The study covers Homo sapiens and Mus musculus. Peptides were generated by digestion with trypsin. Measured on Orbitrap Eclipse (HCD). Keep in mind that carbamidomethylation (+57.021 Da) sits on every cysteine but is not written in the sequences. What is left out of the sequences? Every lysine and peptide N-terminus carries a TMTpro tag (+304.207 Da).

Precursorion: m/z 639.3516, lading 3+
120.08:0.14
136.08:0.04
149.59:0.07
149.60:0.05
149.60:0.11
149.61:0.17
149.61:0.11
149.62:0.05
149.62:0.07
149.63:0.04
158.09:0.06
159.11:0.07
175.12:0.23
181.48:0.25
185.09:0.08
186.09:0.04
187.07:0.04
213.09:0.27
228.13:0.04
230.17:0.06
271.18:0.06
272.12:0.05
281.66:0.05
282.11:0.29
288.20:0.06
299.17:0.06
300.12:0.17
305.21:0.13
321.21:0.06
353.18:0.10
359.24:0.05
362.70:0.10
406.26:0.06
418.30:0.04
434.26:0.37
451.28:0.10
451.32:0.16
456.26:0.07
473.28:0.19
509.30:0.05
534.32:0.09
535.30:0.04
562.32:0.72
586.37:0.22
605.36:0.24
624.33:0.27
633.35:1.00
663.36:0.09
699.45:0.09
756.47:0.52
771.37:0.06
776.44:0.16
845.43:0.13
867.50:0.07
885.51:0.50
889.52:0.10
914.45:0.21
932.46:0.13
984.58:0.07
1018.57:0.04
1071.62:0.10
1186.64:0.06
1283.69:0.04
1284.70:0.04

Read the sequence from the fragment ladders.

For precursor m/z 639.3516 and charge 3+: neutral mass 1915.033 Da.

The y ladder begins at 19.018 (water plus a proton) and is read from the C-terminus:
y1 175.12: +156.10 = R
y2 288.20: +113.08 = L/I
y3 359.24: +71.04 = A
y4 473.28: +114.04 = N
y5 586.37: +113.09 = L/I
y6 699.45: +113.08 = L/I
y7 756.47: +57.02 = G
y8 885.51: +129.04 = E
y9 984.58: +99.07 = V
y10 1071.62: +87.04 = S
y11 1186.64: +115.02 = D
y12 1283.69: +97.05 = P
Last y -> MH+ (whole peptide): 632.35 = an unassigned stretch

b series, read from the N-terminus, beginning at a proton (1.007):
b1 434.26: +433.25 = E with the terminal +304.21
b2 562.32: +128.06 = Q
b3 633.35: +71.03 = A
b5 845.43: +212.08 = a gap that may be D + P (this step gives no order)
b6 932.46: +87.03 = S

Spectrum assigned to EQAPDSVEGLLNALR (calc. 1915.034 Da). The ladders do not distinguish L from I.

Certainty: confident
Identified fragments:
158.09 y(1)-NH3
175.12 y(1)
185.09 internal PD-CO
186.09 internal NA
187.07 internal EG
213.09 internal PD
228.13 internal LN
271.18 y(2)-NH3
282.11 internal PDS-H2O
288.20 y(2)
299.17 internal LNA
300.12 internal PDS
305.21 cleaved tag
359.24 y(3)
406.26 a(1)
434.26 b(1)
456.26 y(4)-NH3
473.28 y(4)
534.32 a(2)
562.32 b(2)
586.37 y(5)
605.36 a(3)
633.35 b(3)
699.45 y(6)
756.47 y(7)
845.43 b(5)
867.50 y(8)-H2O
885.51 y(8)
914.45 b(6)-H2O
932.46 b(6)
984.58 y(9)
1071.62 y(10)
1186.64 y(11)
1283.69 y(12)
1284.70 y(12) M+1